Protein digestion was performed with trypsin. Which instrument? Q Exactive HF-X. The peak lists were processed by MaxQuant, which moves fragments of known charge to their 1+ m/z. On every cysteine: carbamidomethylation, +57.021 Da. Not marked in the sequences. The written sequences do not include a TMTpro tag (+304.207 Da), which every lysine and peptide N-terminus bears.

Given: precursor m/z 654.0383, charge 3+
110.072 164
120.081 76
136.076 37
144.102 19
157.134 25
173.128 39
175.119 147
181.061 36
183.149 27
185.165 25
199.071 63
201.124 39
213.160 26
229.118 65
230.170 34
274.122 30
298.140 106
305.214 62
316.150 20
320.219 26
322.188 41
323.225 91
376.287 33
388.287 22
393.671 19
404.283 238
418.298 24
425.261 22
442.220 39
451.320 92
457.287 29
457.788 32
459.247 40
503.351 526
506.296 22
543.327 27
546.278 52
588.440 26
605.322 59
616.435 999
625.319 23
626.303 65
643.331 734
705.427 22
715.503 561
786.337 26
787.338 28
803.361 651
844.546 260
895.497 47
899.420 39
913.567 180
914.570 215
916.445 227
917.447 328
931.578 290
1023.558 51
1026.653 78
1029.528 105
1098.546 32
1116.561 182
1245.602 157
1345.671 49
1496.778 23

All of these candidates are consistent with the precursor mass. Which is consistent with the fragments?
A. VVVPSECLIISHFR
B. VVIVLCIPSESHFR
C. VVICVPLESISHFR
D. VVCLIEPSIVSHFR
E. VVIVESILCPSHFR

E - VVIVESILCPSHFR. Compare the matched b and y ions: 6 for A, 9 for B, 7 for C, 6 for D and 16 for E.

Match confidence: secure
Ion assignments: 175.119 y1; 322.188 y2; 459.247 y3; 546.278 y4; 643.331 y5; 803.361 y6; 916.445 y7; 1029.528 y8; 1116.561 y9; 1245.602 y10; 404.283 b1; 503.351 b2; 616.435 b3; 715.503 b4; 844.546 b5; 931.578 b6; 442.220 y3-NH3; 625.319 y5-H2O; 626.303 y5-NH3; 786.337 y6-NH3; 393.671 y6-NH3^2+; 899.420 y7-NH3; 1098.546 y9-H2O; 913.567 b6-H2O; 1026.653 b7-H2O; 376.287 a1; 588.440 a3; 173.128 int. SI-CO; 185.165 int. VI-CO; 201.124 int. SI; 213.160 int. VI; 229.118 int. VE; 274.122 int. LC; 298.140 int. VES-H2O; 316.150 int. VES; 110.072 H immonium; 120.081 F immonium; 305.214 tag ion